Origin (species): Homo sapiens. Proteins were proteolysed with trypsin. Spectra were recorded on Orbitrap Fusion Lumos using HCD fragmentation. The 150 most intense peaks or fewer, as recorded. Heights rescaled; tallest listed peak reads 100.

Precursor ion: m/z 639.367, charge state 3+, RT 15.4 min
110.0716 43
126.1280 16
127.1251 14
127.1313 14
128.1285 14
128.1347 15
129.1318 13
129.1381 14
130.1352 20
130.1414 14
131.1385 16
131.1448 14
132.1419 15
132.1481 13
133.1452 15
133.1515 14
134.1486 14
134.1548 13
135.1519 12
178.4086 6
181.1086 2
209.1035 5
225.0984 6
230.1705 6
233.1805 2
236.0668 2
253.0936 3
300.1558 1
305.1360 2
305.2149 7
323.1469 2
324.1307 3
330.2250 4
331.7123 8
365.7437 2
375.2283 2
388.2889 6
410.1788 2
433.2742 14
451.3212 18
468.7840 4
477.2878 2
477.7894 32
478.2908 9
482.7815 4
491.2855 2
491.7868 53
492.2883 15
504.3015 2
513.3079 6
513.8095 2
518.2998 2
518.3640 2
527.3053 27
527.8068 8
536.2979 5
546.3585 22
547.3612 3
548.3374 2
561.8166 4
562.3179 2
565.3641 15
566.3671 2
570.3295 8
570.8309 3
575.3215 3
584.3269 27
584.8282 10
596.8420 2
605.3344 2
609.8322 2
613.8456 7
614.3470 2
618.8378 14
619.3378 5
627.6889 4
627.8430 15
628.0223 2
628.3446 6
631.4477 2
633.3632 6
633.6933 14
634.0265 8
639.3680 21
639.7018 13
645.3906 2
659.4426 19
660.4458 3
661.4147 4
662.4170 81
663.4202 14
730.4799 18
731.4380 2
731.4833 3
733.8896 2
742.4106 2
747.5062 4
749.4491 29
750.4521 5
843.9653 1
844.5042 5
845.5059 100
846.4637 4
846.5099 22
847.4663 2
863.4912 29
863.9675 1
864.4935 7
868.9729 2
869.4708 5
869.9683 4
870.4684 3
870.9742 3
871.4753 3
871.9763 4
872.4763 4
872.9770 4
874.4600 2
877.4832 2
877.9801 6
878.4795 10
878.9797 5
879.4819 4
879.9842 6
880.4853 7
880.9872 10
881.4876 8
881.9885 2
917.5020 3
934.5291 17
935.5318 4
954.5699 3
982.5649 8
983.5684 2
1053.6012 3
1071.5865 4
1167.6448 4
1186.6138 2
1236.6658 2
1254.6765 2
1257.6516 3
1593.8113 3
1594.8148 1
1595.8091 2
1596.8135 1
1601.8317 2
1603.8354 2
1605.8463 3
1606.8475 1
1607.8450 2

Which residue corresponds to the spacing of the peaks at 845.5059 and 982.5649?
The interval measures 137.0590 and matches histidine (H), residue mass 137.0589.

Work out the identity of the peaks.
y_1 +K[+304.2071] 451.3212 | y_2 +N 565.3641 | y_3 +P 662.4170 | y_3^2+ 331.7123 | y_4 +S 749.4491 | y_4^2+ 375.2283 | y_5 +N 863.4912 | y_6 +A 934.5291 | y_7 +H 1071.5865 | y_7^2+ 536.2979 | y_8 +D 1186.6138 | y_9 +A 1257.6516 | y_11^2+ +LL 742.4106 | b_1 +[+304.2071]-Q 433.2742 | b_2 +L 546.3585 | b_3 +L 659.4426 | b_4 +A 730.4799 | b_5 +D 845.5059 | b_6 +H 982.5649 | b_6^2+ 491.7868 | b_7 +A 1053.6012 | b_7^2+ 527.3053 | b_8 +N 1167.6448 | b_8^2+ 584.3269 | b_9 +S 1254.6765 | b_9^2+ 627.8430 | y_2-17 548.3374 | y_3-17 645.3906 | y_4-18 731.4380 | y_5-17 846.4637 | y_6-17 917.5020 | b_6-18^2+ 482.7815 | b_7-18^2+ 518.2998 | b_8-18^2+ 575.3215 | b_9-18 1236.6658 | b_9-18^2+ 618.8378 | a_2 518.3640 | a_3 631.4477 | a_6 954.5699 | p-18^3+ 633.3632 | p-17^3+ 633.6933 | p^3+ 639.3680 | internal-HA-28 181.1086 | internal-HA 209.1035 | internal-DH-28 225.0984 | internal-DH 253.0936 | internal-LAD 300.1558 | internal-HAN 323.1469 | internal-ADH 324.1307 | internal-HANS 410.1788 | imm. H 110.0716 | whole tag 305.2149 | tag reporter 126.1280 | tag reporter 127.1251 | tag reporter 127.1313 | tag reporter 128.1285 | tag reporter 128.1347 | tag reporter 129.1318 | tag reporter 129.1381 | tag reporter 130.1352 | tag reporter 130.1414 | tag reporter 131.1385 | tag reporter 131.1448 | tag reporter 132.1419 | tag reporter 132.1481 | tag reporter 133.1452 | tag reporter 133.1515 | tag reporter 134.1486 | tag reporter 134.1548 | tag reporter 135.1519 | b_6^2+ M+1 492.2883 | b_7^2+ M+1 527.8068 | b_2 M+1 547.3612 | y_2 M+1 566.3671 | b_8^2+ M+1 584.8282 | b_9-18^2+ M+1 619.3378 | b_9^2+ M+1 628.3446 | p-17^3+ M+1 634.0265 | p^3+ M+1 639.7018 | b_3 M+1 660.4458 | y_3 M+1 663.4202 | b_4 M+1 731.4833 | y_4 M+1 750.4521 | b_5 M+1 846.5099 | y_5-17 M+1 847.4663 | y_5 M+1 864.4935 | y_6 M+1 935.5318 | b_6 M+1 983.5684

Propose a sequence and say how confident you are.
1) [+304.2071]-QLLADHANSPNK[+304.2071]	0.99

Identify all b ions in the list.
b1, b2, b3, b4, b5, b6, b7, b8 and b9.

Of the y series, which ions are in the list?
y1, y2, y3, y4, y5, y6, y7, y8, y9 and y11.

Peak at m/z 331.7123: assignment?
What appears at m/z 331.7123 is y_3^2+, namely the last 3 residues (PNK), charge 2+.

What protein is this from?
Trifunctional enzyme subunit alpha, mitochondrial (HADHA, P40939), residues 748 to 759.